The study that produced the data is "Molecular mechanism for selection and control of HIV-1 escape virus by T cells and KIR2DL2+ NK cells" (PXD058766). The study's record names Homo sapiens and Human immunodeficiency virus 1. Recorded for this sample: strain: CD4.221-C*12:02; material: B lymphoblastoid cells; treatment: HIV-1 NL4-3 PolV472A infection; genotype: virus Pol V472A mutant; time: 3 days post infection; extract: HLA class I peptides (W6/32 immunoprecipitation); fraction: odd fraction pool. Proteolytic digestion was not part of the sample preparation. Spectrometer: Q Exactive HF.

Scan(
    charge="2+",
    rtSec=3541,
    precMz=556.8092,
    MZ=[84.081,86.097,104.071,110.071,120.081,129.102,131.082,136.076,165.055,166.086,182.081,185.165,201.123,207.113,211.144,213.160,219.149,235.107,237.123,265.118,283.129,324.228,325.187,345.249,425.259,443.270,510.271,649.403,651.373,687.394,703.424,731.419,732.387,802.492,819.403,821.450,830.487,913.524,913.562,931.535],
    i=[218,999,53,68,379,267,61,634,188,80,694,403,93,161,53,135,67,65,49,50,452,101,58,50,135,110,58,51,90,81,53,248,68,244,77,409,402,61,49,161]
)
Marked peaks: y1 182.081; y2 283.129; b7 731.419; b8 830.487; b9 931.535; y2-H2O 265.118; b9-H2O 913.524; a2 131.082; a7 703.424; a8 802.492; int(VT) 201.123; imm(L/I) 86.097; imm(F) 120.081; imm(Y) 136.076
Top candidate: SAIRVGFVTY (90%)
Mods: none
Mass error: +1.1 ppm
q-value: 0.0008
Source protein: Protein transport protein Sec24C (SEC24C, P53992)
Protein positions: 543-552
Protein's organism: Homo sapiens